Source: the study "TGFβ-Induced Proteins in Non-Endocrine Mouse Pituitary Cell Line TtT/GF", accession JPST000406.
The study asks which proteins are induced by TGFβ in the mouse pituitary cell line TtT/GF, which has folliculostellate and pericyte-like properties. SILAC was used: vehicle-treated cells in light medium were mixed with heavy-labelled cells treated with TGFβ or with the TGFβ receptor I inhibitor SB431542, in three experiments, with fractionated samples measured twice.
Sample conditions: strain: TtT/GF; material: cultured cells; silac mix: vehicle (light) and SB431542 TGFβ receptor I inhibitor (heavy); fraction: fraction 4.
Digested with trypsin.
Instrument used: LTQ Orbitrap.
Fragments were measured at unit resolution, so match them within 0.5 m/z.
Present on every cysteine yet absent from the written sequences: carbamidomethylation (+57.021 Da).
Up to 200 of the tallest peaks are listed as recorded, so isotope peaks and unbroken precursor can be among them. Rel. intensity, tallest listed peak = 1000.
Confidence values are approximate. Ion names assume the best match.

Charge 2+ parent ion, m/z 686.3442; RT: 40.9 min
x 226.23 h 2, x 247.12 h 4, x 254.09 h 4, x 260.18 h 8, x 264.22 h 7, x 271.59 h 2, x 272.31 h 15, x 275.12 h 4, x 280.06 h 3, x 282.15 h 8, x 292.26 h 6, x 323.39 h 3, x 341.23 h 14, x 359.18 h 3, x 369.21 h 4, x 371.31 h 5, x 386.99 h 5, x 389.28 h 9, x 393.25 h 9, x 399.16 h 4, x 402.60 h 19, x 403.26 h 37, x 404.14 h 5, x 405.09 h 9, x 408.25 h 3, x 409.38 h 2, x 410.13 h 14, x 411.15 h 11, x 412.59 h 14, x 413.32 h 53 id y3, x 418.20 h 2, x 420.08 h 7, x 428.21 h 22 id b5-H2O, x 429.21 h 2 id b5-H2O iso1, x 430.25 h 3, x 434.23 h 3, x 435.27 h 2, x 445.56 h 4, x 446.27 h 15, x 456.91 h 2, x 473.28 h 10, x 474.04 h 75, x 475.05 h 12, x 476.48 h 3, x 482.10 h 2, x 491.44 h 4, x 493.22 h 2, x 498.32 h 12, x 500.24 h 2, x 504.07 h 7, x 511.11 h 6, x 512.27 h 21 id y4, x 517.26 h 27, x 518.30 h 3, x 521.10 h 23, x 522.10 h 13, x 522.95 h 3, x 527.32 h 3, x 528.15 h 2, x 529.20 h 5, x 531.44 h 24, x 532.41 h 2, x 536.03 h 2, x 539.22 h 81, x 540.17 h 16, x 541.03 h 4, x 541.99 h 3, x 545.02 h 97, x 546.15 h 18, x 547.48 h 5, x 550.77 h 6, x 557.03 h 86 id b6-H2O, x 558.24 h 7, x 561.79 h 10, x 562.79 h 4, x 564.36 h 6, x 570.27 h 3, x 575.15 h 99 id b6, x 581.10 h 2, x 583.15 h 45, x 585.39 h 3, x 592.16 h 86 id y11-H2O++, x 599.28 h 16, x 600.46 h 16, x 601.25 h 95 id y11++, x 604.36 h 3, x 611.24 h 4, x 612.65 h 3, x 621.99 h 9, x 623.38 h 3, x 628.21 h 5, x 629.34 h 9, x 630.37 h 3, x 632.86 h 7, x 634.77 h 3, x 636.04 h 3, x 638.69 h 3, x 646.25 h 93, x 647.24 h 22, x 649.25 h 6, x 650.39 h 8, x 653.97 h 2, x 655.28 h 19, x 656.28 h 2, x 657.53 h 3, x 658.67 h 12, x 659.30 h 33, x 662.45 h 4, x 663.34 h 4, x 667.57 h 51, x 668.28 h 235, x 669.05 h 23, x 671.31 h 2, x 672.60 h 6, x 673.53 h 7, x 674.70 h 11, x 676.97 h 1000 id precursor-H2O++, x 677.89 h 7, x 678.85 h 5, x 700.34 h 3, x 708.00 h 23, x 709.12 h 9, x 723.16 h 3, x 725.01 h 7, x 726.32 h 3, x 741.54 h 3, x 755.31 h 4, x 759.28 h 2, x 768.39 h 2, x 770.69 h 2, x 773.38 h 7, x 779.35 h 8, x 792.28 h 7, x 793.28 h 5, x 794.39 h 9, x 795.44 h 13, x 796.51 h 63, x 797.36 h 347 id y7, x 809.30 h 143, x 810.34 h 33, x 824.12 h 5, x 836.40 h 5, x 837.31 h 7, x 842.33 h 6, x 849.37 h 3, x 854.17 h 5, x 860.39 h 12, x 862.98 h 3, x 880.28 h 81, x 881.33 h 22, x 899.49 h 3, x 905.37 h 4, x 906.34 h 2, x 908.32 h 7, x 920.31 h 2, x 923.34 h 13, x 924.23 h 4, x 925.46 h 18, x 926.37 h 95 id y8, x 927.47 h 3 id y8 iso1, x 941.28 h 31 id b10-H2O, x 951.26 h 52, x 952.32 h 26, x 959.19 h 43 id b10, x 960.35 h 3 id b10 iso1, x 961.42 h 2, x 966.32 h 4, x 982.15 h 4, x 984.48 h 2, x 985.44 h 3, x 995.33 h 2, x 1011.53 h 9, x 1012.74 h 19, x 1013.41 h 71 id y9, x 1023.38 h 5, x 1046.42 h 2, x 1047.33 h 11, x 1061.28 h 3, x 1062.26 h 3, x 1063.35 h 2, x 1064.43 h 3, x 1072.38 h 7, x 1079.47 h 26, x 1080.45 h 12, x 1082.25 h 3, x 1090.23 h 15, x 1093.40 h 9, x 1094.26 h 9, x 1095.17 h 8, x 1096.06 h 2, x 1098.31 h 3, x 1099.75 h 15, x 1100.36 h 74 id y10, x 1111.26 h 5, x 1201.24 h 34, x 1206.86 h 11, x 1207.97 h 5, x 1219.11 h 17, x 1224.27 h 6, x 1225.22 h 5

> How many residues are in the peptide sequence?
Its length is 13 residues.

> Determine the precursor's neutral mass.
(m/z − 1.00728) × 2 = 1370.674 Da.

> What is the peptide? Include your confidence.
- GLTSSEPTSVMEK[Label:13C(6)] (0.99)

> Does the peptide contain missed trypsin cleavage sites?
Zero.